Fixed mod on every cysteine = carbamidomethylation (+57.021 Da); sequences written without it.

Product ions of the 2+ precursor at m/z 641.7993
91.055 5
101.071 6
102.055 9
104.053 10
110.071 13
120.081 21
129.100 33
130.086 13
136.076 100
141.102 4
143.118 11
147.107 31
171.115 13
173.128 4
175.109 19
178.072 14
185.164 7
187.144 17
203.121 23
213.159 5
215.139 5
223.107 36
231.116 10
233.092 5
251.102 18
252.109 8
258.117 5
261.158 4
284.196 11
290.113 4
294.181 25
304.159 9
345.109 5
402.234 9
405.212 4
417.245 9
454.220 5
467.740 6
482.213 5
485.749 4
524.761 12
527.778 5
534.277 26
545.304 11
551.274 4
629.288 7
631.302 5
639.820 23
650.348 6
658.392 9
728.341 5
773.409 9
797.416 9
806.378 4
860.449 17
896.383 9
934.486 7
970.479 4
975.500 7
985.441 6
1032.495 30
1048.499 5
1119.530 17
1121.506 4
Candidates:
1. YSGDSDLQLER 99%
Calculated monoisotopic mass: 1281.5837 Da; Error: +0.3 ppm; Explained intensity: 37%; Cleavages seen: 8 of 10
Fragment annotation:
Imm-Q 101.07
Imm-E 102.06
Imm-Y 136.08
a2+ 223.11
b2-H2O+ 233.09
b2+ 251.10
b3-H2O+ 290.11
y2+ 304.16
y3+ 417.25
y4+ 545.30
y5+ 658.39
y6+ 773.41
y7+ 860.45
y9+ 1032.50
y10+ 1119.53

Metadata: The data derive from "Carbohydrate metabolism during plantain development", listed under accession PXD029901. Origin (species): Musa AAB Group. Recorded for this sample: material: fruit pulp; extract: phenol extraction, ammonium acetate precipitation, tryptic digest. Digested with trypsin. MS/MS acquired on Q Exactive.